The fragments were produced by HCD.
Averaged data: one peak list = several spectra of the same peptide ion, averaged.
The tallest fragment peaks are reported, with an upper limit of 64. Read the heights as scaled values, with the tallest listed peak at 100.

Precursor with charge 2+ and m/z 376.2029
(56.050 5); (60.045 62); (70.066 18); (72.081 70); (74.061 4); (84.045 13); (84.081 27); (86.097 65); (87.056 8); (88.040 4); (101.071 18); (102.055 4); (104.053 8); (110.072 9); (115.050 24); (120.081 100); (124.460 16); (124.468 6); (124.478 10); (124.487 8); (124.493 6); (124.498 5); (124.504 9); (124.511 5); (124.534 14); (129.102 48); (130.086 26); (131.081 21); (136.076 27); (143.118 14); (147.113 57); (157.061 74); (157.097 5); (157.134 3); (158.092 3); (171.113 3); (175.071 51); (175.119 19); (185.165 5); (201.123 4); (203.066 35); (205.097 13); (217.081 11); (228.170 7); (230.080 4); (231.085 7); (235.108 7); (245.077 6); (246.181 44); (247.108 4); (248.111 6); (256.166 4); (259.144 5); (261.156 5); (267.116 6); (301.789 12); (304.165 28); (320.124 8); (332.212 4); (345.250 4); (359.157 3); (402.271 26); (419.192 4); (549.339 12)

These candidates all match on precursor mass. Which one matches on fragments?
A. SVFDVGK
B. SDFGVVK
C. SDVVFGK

Answer: B
b and y ion matches: 1 for A, 6 for B and 3 for C.

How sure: 99%
Fragment annotation:
120.081	imm. F
72.081	imm. V
60.045	a1
147.113	y1
175.071	a2
129.102	y1-18
246.181	y2
203.066	b2
304.165	internal FGV
84.081	imm. K-17
402.271	y4
130.086	y1-17
205.097	internal FG
549.339	y5
320.124	internal DFG
228.170	y2-18
157.097	internal GV
345.250	y3
419.192	internal DFGV
256.166	internal GVV
88.040	imm. D